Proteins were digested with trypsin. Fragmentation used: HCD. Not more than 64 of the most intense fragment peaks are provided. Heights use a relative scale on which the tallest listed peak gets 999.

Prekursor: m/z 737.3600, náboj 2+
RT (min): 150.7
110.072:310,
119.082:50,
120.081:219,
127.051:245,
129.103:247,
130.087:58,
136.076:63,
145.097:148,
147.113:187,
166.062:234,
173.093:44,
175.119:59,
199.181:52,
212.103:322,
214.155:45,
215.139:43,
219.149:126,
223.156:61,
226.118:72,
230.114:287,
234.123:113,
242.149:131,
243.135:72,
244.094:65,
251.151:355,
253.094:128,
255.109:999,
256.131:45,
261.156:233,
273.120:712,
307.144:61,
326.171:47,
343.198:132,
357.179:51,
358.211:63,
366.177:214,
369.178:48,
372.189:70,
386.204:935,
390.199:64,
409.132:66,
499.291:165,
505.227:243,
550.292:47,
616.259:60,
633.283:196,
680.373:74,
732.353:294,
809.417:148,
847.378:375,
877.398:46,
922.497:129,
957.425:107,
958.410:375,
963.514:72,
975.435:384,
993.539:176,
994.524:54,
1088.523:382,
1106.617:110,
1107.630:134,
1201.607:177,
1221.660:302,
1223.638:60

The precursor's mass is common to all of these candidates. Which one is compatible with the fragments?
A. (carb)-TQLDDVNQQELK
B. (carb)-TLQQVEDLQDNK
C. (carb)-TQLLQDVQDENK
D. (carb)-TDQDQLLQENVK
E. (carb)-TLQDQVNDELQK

The answer is (carb)-TQLLQDVQDENK, option C. Totals of matched b and y ions: 7 for A, 5 for B, 13 for C, 1 for D and 4 for E.

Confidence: 90%
Identified fragments:
m/z 129.10: y1-H2O+
m/z 130.09: y1-NH3+
m/z 147.11: y1+
m/z 214.16: internal QL-CO
m/z 242.15: internal QL
m/z 244.09: internal QD
m/z 255.11: b2-H2O+
m/z 261.16: y2+
m/z 273.12: b2+
m/z 357.18: internal LQD
m/z 358.21: a3+
m/z 369.18: b3-NH3+
m/z 372.19: y3-H2O+
m/z 386.20: b3+
m/z 390.20: y3+
m/z 499.29: b4+
m/z 505.23: y4+
m/z 616.26: y5-NH3+
m/z 633.28: y5+
m/z 732.35: y6+
m/z 847.38: y7+
m/z 957.43: y8-H2O+
m/z 958.41: y8-NH3+
m/z 975.44: y8+
m/z 1088.52: y9+
m/z 1201.61: y10+